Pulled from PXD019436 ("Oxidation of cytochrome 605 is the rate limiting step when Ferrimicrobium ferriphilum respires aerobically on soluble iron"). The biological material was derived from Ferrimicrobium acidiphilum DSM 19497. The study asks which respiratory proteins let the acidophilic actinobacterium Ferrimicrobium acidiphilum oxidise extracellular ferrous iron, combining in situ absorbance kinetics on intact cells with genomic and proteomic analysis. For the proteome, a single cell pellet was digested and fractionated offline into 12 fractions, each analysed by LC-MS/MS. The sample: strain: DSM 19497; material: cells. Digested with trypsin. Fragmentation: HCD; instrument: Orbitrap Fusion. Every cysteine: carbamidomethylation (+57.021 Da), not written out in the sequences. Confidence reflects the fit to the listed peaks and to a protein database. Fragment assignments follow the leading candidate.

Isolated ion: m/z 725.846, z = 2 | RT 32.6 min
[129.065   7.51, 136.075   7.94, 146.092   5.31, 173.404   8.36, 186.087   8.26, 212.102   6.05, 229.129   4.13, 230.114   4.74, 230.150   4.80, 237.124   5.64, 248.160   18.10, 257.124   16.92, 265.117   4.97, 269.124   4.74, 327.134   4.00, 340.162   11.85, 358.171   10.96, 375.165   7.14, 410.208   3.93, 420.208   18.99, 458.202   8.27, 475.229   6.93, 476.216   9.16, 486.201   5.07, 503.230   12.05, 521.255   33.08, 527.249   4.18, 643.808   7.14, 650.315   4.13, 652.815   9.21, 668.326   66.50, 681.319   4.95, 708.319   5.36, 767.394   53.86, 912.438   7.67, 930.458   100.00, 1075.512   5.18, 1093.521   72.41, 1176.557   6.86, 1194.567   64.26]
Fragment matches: 248.160 (y2), 420.208 (y4), 521.255 (y5), 668.326 (y6), 767.394 (y7), 930.458 (y8), 1093.521 (y9), 1194.567 (y10), 129.065 (b2), 257.124 (b3), 358.171 (b4), 230.150 (y2-18), 650.315 (y6-18), 1075.512 (y9-18), 1176.557 (y10-18), 652.815 (y11-18^2), 681.319 (y12-18^2), 340.162 (b4-18), 503.230 (b5-18), 229.129 (a3), 186.087 (GQ internal), 212.102 (QT-18 internal), 230.114 (QT internal), 237.124 (TY-28 internal), 265.117 (TY internal), 327.134 (YY internal), 410.208 (YVF internal), 527.249 (TYYV internal), 136.075 (Y immonium)
ID: AGQTYYVFTGDTK (confident, 99%)
Explained intensity: 88%
Bonds covered: 9 of 12
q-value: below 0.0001
Source protein: Lipoprotein with Yx(FWY)xxD motif (FEAC_16380, A0A0D8FTF1)
Species: Ferrimicrobium acidiphilum